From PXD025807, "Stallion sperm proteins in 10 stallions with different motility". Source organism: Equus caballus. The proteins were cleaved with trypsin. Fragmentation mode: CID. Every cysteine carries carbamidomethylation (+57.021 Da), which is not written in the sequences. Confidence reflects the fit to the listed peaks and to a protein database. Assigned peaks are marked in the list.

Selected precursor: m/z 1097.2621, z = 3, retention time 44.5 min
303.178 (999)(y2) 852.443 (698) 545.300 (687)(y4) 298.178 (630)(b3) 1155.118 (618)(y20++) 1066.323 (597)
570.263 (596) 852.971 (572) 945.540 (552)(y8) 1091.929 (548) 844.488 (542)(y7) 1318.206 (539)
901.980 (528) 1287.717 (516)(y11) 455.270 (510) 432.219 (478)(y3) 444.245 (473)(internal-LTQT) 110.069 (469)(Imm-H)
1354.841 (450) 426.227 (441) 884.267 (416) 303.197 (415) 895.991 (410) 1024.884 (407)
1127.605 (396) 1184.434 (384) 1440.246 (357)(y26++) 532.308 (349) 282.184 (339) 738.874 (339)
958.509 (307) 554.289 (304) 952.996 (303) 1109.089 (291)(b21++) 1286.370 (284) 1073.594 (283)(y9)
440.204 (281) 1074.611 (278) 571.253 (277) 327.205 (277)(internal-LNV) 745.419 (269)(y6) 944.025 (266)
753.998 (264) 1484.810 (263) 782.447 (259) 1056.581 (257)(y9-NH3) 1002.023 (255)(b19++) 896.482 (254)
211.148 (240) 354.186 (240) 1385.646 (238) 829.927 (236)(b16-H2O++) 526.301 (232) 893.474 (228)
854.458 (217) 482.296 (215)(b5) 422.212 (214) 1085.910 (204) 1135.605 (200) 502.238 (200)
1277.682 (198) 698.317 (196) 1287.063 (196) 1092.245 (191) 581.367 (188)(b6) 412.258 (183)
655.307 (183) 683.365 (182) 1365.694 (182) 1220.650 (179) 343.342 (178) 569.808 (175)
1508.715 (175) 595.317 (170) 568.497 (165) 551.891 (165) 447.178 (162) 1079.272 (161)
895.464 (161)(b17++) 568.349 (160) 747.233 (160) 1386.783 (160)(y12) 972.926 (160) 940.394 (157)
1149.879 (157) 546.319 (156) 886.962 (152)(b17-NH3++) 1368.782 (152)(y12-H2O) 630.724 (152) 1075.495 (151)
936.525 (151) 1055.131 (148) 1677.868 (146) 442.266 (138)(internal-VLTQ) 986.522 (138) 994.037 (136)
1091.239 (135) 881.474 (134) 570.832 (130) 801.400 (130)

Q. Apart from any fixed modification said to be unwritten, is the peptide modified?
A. No, there is none to report.

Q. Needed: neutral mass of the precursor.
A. In daltons, 3288.764, from (m/z − 1.00728) × 3.

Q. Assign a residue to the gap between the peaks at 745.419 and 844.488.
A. The gap amounts to 99.069; the matching residue is valine (V) at residue mass 99.068.

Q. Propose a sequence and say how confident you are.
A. SIPLAVTDALGHIMEQLNVLTQTVSILEQR
Reliability: confident, 99%

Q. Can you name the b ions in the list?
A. b3, b5, b6, b17, b19 and b21.

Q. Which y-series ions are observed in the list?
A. y2, y3, y4, y6, y7, y8, y9, y11, y12, y20 and y26.

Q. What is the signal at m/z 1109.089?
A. The signal at m/z 1109.089 is annotated b21++: the first 21 residues (SIPLAVTDALGHIMEQLNVLT), charge 2+.